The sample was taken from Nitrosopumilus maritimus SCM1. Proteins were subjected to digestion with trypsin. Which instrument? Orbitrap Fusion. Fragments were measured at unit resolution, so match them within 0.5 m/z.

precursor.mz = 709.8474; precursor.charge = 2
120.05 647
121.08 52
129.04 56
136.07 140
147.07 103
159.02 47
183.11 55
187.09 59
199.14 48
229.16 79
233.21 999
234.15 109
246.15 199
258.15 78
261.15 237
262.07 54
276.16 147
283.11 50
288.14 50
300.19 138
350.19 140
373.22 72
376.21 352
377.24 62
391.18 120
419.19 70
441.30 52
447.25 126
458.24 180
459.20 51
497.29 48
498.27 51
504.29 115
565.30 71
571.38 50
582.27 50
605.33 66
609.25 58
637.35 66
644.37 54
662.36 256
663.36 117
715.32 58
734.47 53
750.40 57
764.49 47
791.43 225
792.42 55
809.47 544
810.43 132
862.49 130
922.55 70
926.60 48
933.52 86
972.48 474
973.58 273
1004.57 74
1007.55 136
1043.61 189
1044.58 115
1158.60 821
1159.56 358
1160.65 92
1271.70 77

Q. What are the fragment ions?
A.
ion	m/z
y1	147.07
y2	276.16
y3	391.18
y4	504.29
y5	605.33
y6	662.36
y7	809.47
y8	972.48
y9	1043.61
y10	1158.60
y11	1271.70
b2	261.15
b3	376.21
b4	447.25
y1-18	129.04
y2-18	258.15
y3-18	373.22
y6-18	644.37
y7-18	791.43
a2	233.21
a4	419.19
a5	582.27
immonium Y	136.07
b3+i	377.24
y6+i	663.36
y7+i	810.43
y8+i	973.58
y9+i	1044.58
y10+i	1159.56

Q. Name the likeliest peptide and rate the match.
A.
1) FLDAYFGTIDEK | very high